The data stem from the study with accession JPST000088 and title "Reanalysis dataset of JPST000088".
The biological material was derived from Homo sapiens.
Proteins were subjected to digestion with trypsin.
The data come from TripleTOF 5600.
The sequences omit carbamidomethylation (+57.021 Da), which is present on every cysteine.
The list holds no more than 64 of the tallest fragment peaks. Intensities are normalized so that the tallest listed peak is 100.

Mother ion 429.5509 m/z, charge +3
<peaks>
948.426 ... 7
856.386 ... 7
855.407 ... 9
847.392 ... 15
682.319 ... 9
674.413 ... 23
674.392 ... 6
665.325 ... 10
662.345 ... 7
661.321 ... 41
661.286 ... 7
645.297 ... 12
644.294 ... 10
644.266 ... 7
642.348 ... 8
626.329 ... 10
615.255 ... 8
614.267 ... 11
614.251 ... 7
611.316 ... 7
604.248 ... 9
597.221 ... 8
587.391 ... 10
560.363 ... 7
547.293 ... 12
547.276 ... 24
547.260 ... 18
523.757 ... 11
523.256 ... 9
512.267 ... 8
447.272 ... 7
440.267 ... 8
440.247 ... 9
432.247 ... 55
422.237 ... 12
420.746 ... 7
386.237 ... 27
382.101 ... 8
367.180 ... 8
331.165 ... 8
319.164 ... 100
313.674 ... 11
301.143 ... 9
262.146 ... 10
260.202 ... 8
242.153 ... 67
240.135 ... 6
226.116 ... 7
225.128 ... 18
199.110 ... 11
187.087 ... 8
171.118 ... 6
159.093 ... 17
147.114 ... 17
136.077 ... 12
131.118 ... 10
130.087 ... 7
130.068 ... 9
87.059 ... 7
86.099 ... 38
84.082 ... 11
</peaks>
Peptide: LQPTWNDLGDK
Match probability: 0.99
Monoisotopic mass: 1285.6303 Da
Precursor error: +0.5 ppm
Matched intensity: 59%
Cleavages seen: 8 of 10
Protein match: Thioredoxin domain-containing protein 5 (TXNDC5, Q8NBS9)
Protein positions: 95-105
Protein's organism: Homo sapiens
Measured neutral mass: 1285.631 Da
Order taken from the database: L1-Q2, P3-T4
Assignments: 84.082 is imm(K-NH3) | 86.099 is imm(L/I) | 130.087 is y1-NH3 | 147.114 is y1 | 159.093 is imm(W) | 199.110 is internal-PT | 225.128 is b2-NH3 | 242.153 is b2 | 262.146 is y2 | 319.164 is y3 | 331.165 is y6 2+ | 422.237 is b4-H2O | 432.247 is y4 | 440.247 is b4 | 523.256 is y9 2+ | 523.757 is y9 2+ isotope | 547.276 is y5 | 614.267 is internal-PTWND | 626.329 is b5 | 644.294 is y6-NH3 | 661.321 is y6 | 847.392 is y7 | 855.407 is b7